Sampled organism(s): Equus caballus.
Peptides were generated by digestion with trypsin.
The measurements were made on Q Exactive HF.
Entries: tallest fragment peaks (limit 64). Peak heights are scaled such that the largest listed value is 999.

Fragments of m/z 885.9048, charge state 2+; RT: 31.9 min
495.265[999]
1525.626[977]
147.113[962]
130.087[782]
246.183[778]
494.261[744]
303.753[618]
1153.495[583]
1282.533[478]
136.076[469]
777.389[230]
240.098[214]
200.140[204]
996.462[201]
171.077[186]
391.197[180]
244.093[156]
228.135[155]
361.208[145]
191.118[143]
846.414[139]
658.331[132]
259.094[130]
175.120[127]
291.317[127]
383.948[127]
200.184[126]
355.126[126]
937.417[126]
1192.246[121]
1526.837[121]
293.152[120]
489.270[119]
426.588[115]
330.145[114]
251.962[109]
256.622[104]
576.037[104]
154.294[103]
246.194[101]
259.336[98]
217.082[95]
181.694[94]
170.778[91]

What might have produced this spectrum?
{"SALRDAYC(cam)SEEQDVK": "99%"}

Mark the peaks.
{"147.113": "y1", "246.183": "y2", "361.208": "y3", "489.270": "y4", "777.389": "b7", "937.417": "b8", "1153.495": "b10", "1282.533": "b11", "1525.626": "b13", "130.087": "y1-NH3", "217.082": "internal SE", "244.093": "internal QD", "259.094": "internal EE", "136.076": "Y immonium"}

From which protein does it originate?
Microtubule associated protein 1B (MAP1B, A0A9L0TGU3), residues 1175 to 1189.

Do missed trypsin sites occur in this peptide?
1 missed: after R4.

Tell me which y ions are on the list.
y1, y2, y3 and y4.